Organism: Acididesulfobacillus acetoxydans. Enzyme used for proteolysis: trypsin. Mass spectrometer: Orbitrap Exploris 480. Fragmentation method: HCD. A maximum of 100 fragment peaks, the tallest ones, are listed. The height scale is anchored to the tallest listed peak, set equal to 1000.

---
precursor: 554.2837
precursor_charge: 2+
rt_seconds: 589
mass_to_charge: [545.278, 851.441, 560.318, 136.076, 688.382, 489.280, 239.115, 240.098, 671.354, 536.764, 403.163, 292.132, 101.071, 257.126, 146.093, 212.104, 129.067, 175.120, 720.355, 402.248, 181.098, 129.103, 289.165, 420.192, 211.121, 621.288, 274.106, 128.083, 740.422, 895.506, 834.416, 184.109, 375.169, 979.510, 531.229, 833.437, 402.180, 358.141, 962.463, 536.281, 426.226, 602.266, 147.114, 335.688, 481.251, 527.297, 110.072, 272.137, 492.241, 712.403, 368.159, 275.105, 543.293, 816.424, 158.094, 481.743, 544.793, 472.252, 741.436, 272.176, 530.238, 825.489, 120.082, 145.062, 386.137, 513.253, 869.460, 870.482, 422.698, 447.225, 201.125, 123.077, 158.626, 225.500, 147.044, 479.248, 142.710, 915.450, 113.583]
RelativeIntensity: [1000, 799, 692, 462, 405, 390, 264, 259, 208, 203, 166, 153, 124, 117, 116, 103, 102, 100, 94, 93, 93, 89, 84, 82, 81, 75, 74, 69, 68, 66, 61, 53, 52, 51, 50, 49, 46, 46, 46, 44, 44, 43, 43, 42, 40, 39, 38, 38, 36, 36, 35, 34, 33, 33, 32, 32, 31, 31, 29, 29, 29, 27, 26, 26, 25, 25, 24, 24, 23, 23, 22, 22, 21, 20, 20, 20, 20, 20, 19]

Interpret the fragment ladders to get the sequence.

A neutral mass of 1106.553 Da follows from the precursor at m/z 554.2837 with charge 2+.

y ladder as read from the C-terminus, with water plus a proton (19.018) as the base:
y1 175.120: +156.102 = R
y2 289.165: +114.045 = N
y3 402.248: +113.083 = L/I
y4 489.280: +87.032 = S
y5 560.318: +71.038 = A
y6 688.382: +128.064 = Q
y7 851.441: +163.059 = Y
y8 979.510: +128.069 = Q
Intact peptide (MH+) less the final y ion: 128.05 = Q

Take a proton (1.007) as the start and read the b series from the N-terminus:
b2 257.126: +256.119 = a mass that would fit Q + Q
b3 420.192: +163.066 = Y

Answer: the peptide is QQYQASLNR, with calculated mass 1106.547 Da. The steps do not tell L from I, so the letters chosen there are not shown by the ladders.

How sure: confident
Assigned peaks:
- a1, 101.071
- Y immonium, 136.076
- y1-NH3, 158.094
- y1, 175.120
- int SL, 201.125
- b2-H2O, 239.115
- b2-NH3, 240.098
- b2, 257.126
- y2-NH3, 272.137
- y2, 289.165
- int QY, 292.132
- y6-H2O(2+), 335.688
- b3-H2O, 402.180
- y3, 402.248
- b3-NH3, 403.163
- b3, 420.192
- y7(2+), 426.226
- y4-NH3, 472.252
- y8-H2O(2+), 481.251
- y8-NH3(2+), 481.743
- y4, 489.280
- b4-H2O, 530.238
- b4-NH3, 531.229
- y5-NH3, 543.293
- prec-H2O(2+), 545.278
- y5, 560.318
- b5-NH3, 602.266
- y6-NH3, 671.354
- y6, 688.382
- y7-H2O, 833.437
- y7-NH3, 834.416
- y7, 851.441
- b8-H2O, 915.450
- y8-NH3, 962.463
- y8, 979.510